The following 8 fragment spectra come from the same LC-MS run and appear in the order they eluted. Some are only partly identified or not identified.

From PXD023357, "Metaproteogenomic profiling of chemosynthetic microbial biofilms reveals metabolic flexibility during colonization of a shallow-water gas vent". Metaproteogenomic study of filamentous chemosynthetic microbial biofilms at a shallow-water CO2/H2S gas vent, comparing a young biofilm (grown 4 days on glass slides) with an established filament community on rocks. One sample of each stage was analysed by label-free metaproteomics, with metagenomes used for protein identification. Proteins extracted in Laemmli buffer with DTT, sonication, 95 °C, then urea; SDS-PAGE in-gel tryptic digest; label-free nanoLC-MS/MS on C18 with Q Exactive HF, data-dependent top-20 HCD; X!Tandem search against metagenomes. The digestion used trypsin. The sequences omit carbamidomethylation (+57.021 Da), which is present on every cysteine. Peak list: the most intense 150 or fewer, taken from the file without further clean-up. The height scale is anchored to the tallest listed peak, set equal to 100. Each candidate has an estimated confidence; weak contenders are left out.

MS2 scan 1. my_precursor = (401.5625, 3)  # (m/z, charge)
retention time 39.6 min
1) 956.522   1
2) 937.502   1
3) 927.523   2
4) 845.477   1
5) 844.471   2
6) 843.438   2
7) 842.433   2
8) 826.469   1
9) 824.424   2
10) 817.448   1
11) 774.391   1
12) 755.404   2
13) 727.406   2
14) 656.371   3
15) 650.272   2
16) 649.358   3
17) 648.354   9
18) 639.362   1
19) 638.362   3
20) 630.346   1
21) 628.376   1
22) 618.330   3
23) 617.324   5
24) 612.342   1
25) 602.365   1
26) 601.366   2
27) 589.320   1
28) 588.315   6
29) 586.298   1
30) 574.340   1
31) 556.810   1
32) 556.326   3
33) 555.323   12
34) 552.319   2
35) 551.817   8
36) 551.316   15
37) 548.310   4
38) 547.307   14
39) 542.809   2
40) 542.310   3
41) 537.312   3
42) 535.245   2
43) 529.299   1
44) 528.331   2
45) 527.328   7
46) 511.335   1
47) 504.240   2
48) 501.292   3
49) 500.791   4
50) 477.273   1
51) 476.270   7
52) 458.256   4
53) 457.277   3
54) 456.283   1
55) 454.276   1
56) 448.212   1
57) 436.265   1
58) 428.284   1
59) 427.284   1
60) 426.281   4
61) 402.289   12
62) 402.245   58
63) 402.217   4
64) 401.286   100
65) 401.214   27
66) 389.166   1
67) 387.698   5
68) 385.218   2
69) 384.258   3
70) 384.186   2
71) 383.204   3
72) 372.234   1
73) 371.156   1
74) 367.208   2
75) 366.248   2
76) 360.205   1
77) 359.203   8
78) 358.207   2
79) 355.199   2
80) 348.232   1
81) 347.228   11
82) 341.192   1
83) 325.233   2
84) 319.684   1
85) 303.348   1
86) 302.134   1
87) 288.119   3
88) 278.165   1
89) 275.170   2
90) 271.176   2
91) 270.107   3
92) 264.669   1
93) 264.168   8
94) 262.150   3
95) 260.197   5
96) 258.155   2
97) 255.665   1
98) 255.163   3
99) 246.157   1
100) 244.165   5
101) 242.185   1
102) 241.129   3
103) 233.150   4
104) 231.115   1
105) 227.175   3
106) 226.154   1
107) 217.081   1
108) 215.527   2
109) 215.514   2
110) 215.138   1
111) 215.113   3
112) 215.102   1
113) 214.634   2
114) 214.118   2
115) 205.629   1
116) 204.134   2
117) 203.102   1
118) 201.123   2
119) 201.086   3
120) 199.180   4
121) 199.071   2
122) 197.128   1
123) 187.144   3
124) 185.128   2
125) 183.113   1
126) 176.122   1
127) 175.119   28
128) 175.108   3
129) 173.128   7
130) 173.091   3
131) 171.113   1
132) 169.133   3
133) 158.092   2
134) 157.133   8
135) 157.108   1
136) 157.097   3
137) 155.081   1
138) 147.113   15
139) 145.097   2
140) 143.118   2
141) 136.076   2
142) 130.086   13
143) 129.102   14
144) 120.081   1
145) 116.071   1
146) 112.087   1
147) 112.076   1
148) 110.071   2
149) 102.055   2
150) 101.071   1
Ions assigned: no ion series assigned
Peptide: no reliable match

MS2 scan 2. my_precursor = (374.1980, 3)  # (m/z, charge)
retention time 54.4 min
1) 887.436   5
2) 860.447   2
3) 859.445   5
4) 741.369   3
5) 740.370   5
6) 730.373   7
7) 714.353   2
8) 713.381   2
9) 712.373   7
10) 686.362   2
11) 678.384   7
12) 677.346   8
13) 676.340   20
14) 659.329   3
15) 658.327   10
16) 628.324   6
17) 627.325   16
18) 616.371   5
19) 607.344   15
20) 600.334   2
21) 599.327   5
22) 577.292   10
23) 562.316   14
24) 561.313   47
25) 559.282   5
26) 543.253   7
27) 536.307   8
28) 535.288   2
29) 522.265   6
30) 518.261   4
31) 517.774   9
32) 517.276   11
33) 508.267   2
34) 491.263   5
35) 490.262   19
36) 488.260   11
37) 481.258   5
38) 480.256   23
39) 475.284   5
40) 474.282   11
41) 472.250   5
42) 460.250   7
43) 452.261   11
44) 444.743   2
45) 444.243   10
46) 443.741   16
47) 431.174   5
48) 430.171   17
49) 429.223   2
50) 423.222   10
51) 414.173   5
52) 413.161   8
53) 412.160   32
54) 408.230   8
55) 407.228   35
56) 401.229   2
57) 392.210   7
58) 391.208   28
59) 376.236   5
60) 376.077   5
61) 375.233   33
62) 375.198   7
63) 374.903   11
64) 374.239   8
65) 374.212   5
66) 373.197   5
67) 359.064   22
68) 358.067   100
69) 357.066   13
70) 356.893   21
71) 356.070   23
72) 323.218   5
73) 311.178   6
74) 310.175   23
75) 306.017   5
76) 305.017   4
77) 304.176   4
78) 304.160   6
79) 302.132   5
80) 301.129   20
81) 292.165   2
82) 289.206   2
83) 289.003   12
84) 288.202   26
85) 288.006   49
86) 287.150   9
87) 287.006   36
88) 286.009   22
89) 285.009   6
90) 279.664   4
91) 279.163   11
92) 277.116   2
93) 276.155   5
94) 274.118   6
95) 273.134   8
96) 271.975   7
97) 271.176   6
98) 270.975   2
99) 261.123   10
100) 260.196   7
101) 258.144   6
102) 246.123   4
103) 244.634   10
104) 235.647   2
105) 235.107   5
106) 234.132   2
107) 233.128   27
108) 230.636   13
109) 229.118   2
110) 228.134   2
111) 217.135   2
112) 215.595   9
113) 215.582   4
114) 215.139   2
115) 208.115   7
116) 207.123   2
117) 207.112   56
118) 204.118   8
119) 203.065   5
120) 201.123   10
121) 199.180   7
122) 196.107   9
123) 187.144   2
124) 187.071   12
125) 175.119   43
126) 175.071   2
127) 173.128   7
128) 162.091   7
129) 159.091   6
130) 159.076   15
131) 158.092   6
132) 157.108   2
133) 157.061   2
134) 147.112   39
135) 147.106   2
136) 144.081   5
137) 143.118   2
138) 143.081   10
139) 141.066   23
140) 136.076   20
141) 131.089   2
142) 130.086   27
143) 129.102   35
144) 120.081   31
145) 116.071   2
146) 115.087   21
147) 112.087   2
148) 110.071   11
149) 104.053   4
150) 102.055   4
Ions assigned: no ion series assigned
Peptide: no confident match

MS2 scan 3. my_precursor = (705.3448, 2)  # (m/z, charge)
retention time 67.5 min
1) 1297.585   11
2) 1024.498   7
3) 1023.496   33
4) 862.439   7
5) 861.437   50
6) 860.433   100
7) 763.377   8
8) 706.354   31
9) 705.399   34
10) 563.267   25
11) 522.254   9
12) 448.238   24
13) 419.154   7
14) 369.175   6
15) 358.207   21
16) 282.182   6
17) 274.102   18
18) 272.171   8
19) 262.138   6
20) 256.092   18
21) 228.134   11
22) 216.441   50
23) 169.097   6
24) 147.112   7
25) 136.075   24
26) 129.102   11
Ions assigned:
m/z 147.112: y1+ +K
m/z 262.138: y2+ +D
m/z 448.238: y4+ +SV
m/z 563.267: y5+ +D
m/z 763.377: y7+ +TV
m/z 860.433: y8+ +P
m/z 1023.496: y9+ +Y
m/z 129.102: y1-H2O+
m/z 369.175: b4-H2O+
m/z 256.092: int. N[Deamidated]GT-H2O
m/z 274.102: int. N[Deamidated]GT
m/z 136.075: imm. Y
m/z 861.437: y8+ iso1
m/z 862.439: y8+ iso2
m/z 1024.498: y9+ iso1
Peptide: LN[Deamidated]GTYPTVDSVDK
Posterior probability: 90%

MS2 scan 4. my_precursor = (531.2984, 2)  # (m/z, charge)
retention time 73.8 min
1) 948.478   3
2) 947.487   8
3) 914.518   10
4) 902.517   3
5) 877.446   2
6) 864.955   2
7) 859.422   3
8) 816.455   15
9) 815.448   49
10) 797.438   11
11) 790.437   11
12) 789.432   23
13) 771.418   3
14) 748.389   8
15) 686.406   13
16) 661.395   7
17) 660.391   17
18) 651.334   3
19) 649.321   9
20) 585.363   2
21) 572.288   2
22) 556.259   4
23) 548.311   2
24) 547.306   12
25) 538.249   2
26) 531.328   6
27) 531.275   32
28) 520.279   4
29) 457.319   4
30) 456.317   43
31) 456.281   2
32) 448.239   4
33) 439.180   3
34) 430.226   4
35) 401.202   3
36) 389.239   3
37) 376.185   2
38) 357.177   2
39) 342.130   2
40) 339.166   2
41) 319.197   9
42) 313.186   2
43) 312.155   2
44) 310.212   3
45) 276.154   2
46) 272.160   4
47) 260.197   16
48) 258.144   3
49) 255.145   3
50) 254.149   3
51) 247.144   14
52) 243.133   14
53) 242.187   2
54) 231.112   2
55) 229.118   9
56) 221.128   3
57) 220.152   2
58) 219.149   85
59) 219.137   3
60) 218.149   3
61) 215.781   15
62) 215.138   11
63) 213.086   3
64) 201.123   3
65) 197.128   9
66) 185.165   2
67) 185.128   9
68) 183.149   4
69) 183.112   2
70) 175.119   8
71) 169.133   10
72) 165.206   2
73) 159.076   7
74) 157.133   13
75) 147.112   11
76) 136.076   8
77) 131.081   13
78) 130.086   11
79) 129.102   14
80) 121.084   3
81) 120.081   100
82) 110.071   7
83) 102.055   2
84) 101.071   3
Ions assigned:
m/z 147.112: y1+ +K
m/z 218.149: y2+ +A
m/z 319.197: y3+ +T
m/z 448.239: y4+ +E
m/z 547.306: y5+ +V
m/z 660.391: y6+ +I
m/z 789.432: y7+ +E
m/z 902.517: y8+ +L
m/z 159.076: b2+ +SA
m/z 272.160: b3+ +L
m/z 401.202: b4+ +E
m/z 129.102: y1-H2O+
m/z 130.086: y1-NH3+
m/z 201.123: y2-NH3+
m/z 430.226: y4-H2O+
m/z 771.418: y7-H2O+
m/z 254.149: b3-H2O+
m/z 131.081: a2+
m/z 102.055: imm. E
m/z 548.311: y5+ iso1
m/z 661.395: y6+ iso1
m/z 790.437: y7+ iso1
Peptide: SALEIVETAK via the M+1 peak
Posterior probability: 99%

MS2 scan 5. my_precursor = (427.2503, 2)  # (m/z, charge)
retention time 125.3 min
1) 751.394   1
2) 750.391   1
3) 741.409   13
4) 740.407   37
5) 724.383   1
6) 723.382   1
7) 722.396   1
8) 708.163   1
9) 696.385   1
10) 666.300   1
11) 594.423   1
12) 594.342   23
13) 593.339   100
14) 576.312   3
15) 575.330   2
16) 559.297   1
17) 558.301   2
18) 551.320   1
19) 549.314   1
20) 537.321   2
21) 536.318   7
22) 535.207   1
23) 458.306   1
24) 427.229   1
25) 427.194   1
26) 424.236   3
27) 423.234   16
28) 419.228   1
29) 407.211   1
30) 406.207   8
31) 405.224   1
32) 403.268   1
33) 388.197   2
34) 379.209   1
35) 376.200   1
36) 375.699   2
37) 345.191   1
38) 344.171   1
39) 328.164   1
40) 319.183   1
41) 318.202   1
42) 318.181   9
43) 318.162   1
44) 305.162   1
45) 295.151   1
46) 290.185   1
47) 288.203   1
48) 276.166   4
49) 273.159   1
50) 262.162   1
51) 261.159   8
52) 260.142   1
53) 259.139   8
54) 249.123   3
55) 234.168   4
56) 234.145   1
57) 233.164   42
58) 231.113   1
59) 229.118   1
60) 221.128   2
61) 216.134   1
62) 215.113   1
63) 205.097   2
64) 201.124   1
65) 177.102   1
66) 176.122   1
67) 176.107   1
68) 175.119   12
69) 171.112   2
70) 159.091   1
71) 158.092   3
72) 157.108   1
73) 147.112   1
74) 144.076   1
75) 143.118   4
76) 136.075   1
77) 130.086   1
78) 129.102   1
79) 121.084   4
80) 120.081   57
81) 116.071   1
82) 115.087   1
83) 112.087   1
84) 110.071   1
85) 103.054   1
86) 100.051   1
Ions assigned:
m/z 175.119: y1+ +R
m/z 276.166: y2+ +T
m/z 423.234: y3+ +F
m/z 536.318: y4+ +I
m/z 593.339: y5+ +G
m/z 740.407: y6+ +F
m/z 261.159: b2+ +LF
m/z 318.181: b3+ +G
m/z 157.108: y1-H2O+
m/z 158.092: y1-NH3+
m/z 259.139: y2-NH3+
m/z 405.224: y3-H2O+
m/z 406.207: y3-NH3+
m/z 575.330: y5-H2O+
m/z 576.312: y5-NH3+
m/z 722.396: y6-H2O+
m/z 723.382: y6-NH3+
m/z 233.164: a2+
m/z 290.185: a3+
m/z 143.118: int. GI-CO
m/z 171.112: int. GI
m/z 177.102: int. FG-CO
m/z 205.097: int. FG
m/z 221.128: int. FT-CO
m/z 231.113: int. FT-H2O
m/z 249.123: int. FT
m/z 419.228: int. GIFT
m/z 112.087: imm. R-NH3
m/z 120.081: imm. F
m/z 121.084: imm. F iso1
m/z 176.122: y1+ iso1
m/z 234.168: a2+ iso1
m/z 260.142: y2-NH3+ iso1
m/z 262.162: b2+ iso1
m/z 319.183: b3+ iso1
m/z 407.211: y3-NH3+ iso1
m/z 424.236: y3+ iso1
m/z 537.321: y4+ iso1
m/z 594.342: y5+ iso1
m/z 724.383: y6-NH3+ iso1
m/z 741.409: y6+ iso1
Peptide: LFGIFTR
Posterior probability: 90%

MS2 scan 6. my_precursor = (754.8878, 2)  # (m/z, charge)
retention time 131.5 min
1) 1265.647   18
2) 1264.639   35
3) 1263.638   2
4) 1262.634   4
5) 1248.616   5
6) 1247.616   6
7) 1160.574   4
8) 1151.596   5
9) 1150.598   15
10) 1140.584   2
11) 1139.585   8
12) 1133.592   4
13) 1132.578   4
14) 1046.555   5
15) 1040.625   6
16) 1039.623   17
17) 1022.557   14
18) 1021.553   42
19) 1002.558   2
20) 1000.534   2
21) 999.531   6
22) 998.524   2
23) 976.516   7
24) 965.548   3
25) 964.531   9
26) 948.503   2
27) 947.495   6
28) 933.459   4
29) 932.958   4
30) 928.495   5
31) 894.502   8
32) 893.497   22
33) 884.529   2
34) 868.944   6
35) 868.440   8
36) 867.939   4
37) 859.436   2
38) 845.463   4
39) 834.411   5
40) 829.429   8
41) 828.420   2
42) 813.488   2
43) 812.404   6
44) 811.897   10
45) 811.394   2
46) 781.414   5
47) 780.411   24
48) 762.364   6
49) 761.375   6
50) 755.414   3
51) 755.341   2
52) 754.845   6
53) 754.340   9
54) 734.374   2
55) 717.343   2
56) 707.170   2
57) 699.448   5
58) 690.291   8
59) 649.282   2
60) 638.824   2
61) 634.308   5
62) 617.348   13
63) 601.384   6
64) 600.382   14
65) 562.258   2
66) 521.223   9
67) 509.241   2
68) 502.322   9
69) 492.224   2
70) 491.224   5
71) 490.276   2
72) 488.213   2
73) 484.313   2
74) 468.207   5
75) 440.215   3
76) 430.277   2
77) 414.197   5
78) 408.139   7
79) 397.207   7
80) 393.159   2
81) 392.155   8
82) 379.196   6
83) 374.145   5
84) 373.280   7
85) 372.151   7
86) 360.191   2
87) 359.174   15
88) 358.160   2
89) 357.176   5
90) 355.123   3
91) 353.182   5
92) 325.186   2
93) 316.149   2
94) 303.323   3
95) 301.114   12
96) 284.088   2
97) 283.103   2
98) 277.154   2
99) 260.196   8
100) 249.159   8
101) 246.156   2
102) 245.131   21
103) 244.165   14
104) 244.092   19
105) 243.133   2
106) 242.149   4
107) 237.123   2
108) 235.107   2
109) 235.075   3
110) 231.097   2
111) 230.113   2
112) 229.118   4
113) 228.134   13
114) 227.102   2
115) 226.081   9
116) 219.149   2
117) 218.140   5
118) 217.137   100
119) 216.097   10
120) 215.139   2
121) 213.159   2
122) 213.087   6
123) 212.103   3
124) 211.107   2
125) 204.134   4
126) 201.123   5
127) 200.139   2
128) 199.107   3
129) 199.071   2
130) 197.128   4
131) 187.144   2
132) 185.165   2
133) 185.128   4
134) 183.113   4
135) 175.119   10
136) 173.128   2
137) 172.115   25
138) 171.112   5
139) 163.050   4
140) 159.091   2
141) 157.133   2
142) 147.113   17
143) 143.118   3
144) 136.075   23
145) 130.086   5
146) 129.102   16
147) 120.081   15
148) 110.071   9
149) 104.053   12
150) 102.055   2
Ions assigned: no ion series assigned
Peptide: no reliable match

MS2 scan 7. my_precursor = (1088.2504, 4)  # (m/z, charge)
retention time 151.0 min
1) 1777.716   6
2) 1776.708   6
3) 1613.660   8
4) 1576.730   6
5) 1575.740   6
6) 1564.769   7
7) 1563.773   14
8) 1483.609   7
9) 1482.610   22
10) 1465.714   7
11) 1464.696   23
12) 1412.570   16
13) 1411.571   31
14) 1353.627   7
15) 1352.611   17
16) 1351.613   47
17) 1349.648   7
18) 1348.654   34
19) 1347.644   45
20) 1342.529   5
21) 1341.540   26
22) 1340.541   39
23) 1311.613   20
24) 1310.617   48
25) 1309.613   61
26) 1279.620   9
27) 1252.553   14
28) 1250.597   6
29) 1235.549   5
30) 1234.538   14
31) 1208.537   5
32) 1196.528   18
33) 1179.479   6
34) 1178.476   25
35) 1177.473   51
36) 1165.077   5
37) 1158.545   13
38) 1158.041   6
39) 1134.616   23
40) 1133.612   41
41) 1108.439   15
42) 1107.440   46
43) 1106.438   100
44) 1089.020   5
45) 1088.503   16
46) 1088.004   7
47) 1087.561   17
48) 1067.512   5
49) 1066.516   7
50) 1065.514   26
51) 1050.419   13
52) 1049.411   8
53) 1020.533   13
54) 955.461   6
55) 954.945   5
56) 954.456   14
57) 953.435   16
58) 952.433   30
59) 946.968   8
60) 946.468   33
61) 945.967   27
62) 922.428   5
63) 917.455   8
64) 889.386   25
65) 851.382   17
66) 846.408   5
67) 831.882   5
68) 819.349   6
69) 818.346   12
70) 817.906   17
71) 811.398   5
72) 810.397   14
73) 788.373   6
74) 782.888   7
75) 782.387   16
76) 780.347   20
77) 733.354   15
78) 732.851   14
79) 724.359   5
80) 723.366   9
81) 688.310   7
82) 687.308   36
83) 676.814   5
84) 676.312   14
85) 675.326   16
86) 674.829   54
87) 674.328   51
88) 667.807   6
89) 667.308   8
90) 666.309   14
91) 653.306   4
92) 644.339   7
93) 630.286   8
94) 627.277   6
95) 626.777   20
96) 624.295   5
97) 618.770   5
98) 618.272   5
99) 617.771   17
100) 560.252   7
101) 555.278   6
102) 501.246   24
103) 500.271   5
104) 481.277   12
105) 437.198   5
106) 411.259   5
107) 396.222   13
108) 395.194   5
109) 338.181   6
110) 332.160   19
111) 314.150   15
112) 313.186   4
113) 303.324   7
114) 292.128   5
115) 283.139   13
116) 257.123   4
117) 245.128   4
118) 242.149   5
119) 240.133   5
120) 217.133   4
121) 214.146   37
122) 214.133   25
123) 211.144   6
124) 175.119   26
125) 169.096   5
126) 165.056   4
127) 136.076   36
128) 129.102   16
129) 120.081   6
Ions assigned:
m/z 175.119: y1+ +R
m/z 338.181: y2+ +Y
m/z 501.246: y3+ +Y
m/z 630.286: y4+ +E
m/z 687.308: y5+ +G
m/z 818.346: y6+ +M
m/z 889.386: y7+ +A
m/z 1049.411: y8+ +C
m/z 1106.438: y9+ +G
m/z 1177.473: y10+ +A
m/z 1340.541: y11+ +Y
m/z 1411.571: y12+ +A
m/z 1482.610: y13+ +A
m/z 500.271: b4+
m/z 922.428: b8+
m/z 1252.553: b11+ +DNT
m/z 626.777: b11++
m/z 1351.613: b12+ +V
m/z 676.312: b12++
m/z 1464.696: b13+ +I
m/z 732.851: b13++
m/z 1563.773: b14+ +V
m/z 782.387: b14++
m/z 817.906: b15++ +A
m/z 945.967: b18++ +ANA
m/z 1234.538: b11-H2O+
m/z 617.771: b11-H2O++
m/z 242.149: int. LQ
m/z 257.123: int. AAN
m/z 292.128: int. QY
m/z 313.186: int. ALQ
m/z 136.076: imm. Y
m/z 618.272: b11-H2O++ iso1
m/z 618.770: b11-H2O++ iso2
m/z 627.277: b11++ iso1
m/z 676.814: b12++ iso1
m/z 688.310: y5+ iso1
m/z 733.354: b13++ iso1
m/z 782.888: b14++ iso1
m/z 819.349: y6+ iso1
m/z 946.468: b18++ iso1
m/z 946.968: b18++ iso2
m/z 1050.419: y8+ iso1
m/z 1107.440: y9+ iso1
m/z 1108.439: y9+ iso2
m/z 1178.476: y10+ iso1
m/z 1179.479: y10+ iso2
m/z 1235.549: b11-H2O+ iso1
m/z 1341.540: y11+ iso1
m/z 1352.611: b12+ iso1
m/z 1412.570: y12+ iso1
m/z 1483.609: y13+ iso1
m/z 1564.769: b14+ iso1
Peptide: KLEEYGAMDNTVIVAANASDP[Oxidation]AALQYLAAYAGCAMGEYYR via the M+3 peak
Posterior probability: 90%

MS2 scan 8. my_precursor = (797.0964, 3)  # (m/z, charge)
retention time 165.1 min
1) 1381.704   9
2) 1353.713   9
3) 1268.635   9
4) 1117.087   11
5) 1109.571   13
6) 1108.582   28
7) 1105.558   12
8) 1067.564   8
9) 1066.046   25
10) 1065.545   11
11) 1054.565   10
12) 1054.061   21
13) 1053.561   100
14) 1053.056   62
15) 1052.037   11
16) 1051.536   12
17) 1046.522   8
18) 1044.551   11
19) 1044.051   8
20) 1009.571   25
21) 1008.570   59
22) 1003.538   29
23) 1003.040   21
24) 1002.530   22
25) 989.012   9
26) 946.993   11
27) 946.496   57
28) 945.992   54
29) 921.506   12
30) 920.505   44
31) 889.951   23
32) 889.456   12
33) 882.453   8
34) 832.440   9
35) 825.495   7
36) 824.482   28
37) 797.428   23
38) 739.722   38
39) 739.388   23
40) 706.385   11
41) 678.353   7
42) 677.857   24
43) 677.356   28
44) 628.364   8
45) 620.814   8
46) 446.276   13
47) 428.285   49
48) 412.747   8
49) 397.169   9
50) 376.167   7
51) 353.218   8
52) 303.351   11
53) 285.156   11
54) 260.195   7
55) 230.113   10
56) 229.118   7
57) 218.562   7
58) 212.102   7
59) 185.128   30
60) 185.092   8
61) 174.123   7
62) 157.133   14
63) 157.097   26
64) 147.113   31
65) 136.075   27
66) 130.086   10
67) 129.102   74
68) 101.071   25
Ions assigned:
m/z 147.113: y1+ +K
m/z 260.195: y2+ +I
m/z 428.285: y4+ +PA
m/z 628.364: y6+ +EA
m/z 824.482: y8+ +PV
m/z 412.747: y8++
m/z 1008.570: y10+ +PS
m/z 889.456: y17++
m/z 945.992: y18++ +L
m/z 1002.530: y19++ +L
m/z 1053.056: y20++ +T
m/z 1117.087: y21++ +Q
m/z 157.097: b2+ +GV
m/z 285.156: b3+ +Q
m/z 1105.558: b11+
m/z 1268.635: b12+ +Y
m/z 1381.704: b13+ +L
m/z 130.086: y1-NH3+
m/z 1044.051: y20-H2O++
m/z 1108.582: y21-NH3++
m/z 129.102: a2+
m/z 1353.713: a13+
m/z 157.133: int. AI-CO
m/z 185.092: int. PS
m/z 185.128: int. AI
m/z 212.102: int. QT-H2O
m/z 229.118: int. VE
m/z 230.113: int. QT
m/z 353.218: int. APAI
m/z 101.071: imm. Q
m/z 136.075: imm. Y
m/z 889.951: y17++ iso1
m/z 946.496: y18++ iso1
m/z 946.993: y18++ iso2
m/z 1003.040: y19++ iso1
m/z 1003.538: y19++ iso2
m/z 1009.571: y10+ iso1
m/z 1044.551: y20-H2O++ iso1
m/z 1053.561: y20++ iso1
m/z 1054.061: y20++ iso2
m/z 1054.565: y20++ iso3
Peptide: GVQTLLDAVVAYLPSPVEAPAIK with a potassium ion in place of a proton (+37.956 Da); the site is not settled
Posterior probability: 90%